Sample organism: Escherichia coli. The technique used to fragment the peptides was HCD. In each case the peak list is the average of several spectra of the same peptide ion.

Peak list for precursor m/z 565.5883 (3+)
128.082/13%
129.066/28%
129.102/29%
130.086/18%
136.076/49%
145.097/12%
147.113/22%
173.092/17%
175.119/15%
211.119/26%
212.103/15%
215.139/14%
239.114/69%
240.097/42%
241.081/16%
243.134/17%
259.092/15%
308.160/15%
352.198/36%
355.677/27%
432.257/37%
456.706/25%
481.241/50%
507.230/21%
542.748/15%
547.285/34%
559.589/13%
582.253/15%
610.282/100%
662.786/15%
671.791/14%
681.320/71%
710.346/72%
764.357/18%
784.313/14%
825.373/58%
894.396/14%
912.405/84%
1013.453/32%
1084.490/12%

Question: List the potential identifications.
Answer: Q(pyro)QIEEATSDYDREK - secure

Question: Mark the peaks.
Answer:
147.113 → y1
432.257 → y3
547.285 → y4
710.346 → y5
355.677 → y5(2+)
825.373 → y6
912.405 → y7
456.706 → y7(2+)
1013.453 → y8
507.230 → y8(2+)
1084.490 → y9
542.748 → y9(2+)
671.791 → y11(2+)
240.097 → b2
129.102 → y1-18
130.086 → y1-17
894.396 → y7-18
662.786 → y11-18(2+)
212.103 → a2
559.589 → parent-18(3+)
145.097 → internal AT-28
173.092 → internal AT
215.139 → internal IE-28
241.081 → internal EE-18
243.134 → internal IE
259.092 → internal EE
136.076 → immonium Y